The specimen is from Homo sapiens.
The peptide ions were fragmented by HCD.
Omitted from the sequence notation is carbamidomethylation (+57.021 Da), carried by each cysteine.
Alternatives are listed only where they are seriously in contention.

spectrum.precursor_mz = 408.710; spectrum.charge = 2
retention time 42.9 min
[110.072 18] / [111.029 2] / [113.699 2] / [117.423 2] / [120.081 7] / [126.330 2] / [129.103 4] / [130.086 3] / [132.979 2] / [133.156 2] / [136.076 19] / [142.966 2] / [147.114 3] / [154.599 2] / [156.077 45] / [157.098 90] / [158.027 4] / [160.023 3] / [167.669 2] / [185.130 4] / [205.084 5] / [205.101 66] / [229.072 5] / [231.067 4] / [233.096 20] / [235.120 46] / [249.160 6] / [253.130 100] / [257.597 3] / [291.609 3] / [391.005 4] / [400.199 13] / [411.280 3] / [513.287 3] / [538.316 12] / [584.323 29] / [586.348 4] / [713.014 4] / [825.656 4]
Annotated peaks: 110.072 (imm(H)); 120.081 (imm(F)); 156.077 (y1); 185.130 (internal AL); 205.101 (a2); 233.096 (b2); 235.120 (y2-H2O); 253.130 (y2); 400.199 (y3); 513.287 (y4); 584.323 (y5)
Shortlist:
- TMALFPH - 98%
Molecular formula: C38H57N9O9S
Taxon: Homo sapiens
Measured neutral mass: 815.405 Da